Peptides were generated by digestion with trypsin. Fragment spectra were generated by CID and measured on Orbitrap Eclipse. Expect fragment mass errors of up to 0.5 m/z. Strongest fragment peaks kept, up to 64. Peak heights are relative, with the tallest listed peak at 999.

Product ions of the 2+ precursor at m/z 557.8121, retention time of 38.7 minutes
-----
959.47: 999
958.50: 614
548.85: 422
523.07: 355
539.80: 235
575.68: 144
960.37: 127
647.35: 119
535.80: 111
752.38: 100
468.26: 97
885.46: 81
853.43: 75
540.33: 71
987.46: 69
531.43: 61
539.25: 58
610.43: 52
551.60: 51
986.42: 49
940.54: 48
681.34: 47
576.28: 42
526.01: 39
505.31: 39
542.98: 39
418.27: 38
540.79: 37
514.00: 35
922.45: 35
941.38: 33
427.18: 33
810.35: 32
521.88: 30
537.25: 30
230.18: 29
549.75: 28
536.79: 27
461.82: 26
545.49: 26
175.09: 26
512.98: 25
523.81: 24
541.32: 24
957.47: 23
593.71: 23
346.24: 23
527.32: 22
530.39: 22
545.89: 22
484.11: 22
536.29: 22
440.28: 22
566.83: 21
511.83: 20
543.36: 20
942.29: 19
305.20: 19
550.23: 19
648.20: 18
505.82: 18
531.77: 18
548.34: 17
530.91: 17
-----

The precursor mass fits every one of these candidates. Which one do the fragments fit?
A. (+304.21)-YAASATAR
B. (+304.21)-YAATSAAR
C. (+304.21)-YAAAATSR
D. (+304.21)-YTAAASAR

(+304.21)-YAAAATSR, choice C. Matching the b and y ions to the spectrum gives 9 for A, 8 for B, 11 for C and 5 for D.

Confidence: 99%
Identified fragments: y1 175.09; y5 505.31; y6 576.28; y7 647.35; b1 468.26; b2 539.25; b3 610.43; b4 681.34; b5 752.38; b6 853.43; b7 940.54; y3-NH3 346.24; b7-H2O 922.45; a1 440.28; precursor-H2O^2 548.85; y7 iso1 648.20; b7 iso1 941.38